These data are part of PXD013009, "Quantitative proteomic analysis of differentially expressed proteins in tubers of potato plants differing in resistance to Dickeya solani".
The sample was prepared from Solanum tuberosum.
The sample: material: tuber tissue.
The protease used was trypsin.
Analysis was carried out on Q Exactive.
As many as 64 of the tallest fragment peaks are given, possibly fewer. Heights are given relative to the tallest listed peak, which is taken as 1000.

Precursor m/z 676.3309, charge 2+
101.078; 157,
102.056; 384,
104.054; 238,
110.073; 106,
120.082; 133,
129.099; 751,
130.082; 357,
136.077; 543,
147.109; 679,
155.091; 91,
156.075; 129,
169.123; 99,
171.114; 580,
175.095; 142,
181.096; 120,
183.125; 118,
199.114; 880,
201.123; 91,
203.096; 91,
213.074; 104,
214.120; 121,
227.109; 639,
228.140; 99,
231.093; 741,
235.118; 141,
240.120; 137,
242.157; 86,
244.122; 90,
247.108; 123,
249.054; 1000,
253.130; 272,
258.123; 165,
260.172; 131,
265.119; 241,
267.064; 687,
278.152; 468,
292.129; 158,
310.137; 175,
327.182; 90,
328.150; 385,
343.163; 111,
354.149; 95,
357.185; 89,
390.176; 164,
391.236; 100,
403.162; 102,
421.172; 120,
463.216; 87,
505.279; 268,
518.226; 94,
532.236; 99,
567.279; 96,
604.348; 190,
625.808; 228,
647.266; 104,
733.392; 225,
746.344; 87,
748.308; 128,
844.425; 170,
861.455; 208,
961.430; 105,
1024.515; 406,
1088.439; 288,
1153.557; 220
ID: TPEYQEVNIMK
Confidence: 99%
Modified residues: none
Explained intensity: 37%
Backbone bonds with an ion: 9 of 10
Measured neutral mass: 1350.647 Da
Residues whose order the peaks leave open: M10-K11
Marked peaks: {"y2": 278.152, "y3": 391.236, "y4": 505.279, "y5": 604.348, "y6": 733.392, "y7": 861.455, "y8": 1024.515, "y9": 1153.557, "y10^2+": 625.808, "b3": 328.150, "b6": 748.308, "b8": 961.430, "y7-NH3": 844.425, "b2-H2O": 181.096, "b3-H2O": 310.137, "a2": 171.114, "internal EVN": 343.163, "internal EYQ-H2O": 403.162, "internal EYQ": 421.172, "internal PEYQ": 518.226, "internal PEYQE": 647.266, "imm. E": 102.056, "imm. M": 104.054, "imm. Y": 136.077}